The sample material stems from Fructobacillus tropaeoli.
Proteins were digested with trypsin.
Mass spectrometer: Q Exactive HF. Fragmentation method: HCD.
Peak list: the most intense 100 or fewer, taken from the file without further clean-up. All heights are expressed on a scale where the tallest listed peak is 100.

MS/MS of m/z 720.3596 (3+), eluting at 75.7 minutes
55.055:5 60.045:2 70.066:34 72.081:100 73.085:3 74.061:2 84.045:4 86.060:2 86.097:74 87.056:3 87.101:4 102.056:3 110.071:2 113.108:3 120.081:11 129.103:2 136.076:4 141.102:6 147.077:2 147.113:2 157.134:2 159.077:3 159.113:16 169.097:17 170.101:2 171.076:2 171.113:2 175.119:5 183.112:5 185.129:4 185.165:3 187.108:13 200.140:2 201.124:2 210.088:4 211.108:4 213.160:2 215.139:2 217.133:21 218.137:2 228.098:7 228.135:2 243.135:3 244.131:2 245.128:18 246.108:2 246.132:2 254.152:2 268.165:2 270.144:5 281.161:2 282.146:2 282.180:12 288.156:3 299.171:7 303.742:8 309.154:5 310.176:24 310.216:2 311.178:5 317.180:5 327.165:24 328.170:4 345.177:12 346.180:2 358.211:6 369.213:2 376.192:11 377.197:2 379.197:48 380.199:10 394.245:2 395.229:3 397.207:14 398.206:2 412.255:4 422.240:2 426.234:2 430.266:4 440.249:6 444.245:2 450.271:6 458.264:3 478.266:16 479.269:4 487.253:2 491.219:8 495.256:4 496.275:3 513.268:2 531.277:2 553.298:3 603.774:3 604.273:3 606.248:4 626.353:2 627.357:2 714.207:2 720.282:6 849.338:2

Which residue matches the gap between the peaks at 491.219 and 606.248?
Peak-to-peak difference 115.029; matches aspartate (D), residue mass 115.027.

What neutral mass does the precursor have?
Applying (m/z − 1.00728) × 3 yields 2158.057 Da.

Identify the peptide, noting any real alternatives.
[-17.0265]-QVVSVGTSVIPFLENDDSNR [very strong]

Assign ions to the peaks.
60.045,Imm-S
70.066,Imm-P
72.081,Imm-V
73.085,Imm-V iso1
74.061,Imm-T
84.045,a1
86.097,Imm-L/I
87.056,Imm-N
87.101,Imm-L/I iso1
102.056,Imm-E
120.081,Imm-F
159.077,int(GT)
159.113,int(VS-CO)
169.097,int(VS-H2O)
170.101,int(VS-H2O) iso1
175.119,y1
183.112,a2
185.165,int(VI-CO)
187.108,int(VS)
211.108,b2
213.160,int(VI)
215.139,int(LE-CO)
217.133,int(PF-CO)
218.137,int(PF-CO) iso1
228.098,int(GTS-H2O)
243.135,int(LE)
244.131,int(SVG)
245.128,int(PF)
246.108,int(GTS)
246.132,int(PF) iso1
270.144,int(TSV-H2O)
282.180,a3
288.156,int(TSV)
310.176,b3
311.178,b3 iso1
345.177,int(SVGT)
346.180,int(SVGT) iso1
358.211,int(IPF)
369.213,a4
376.192,y3
377.197,y3 iso1
379.197,b4-H2O
380.199,b4-H2O iso1
397.207,b4
398.206,b4 iso1
478.266,b5-H2O
479.269,b5-H2O iso1
487.253,int(PFLE)
491.219,y4
496.275,b5
553.298,b6
603.774,y10²⁺
604.273,y10²⁺ iso1
606.248,y5
849.338,y7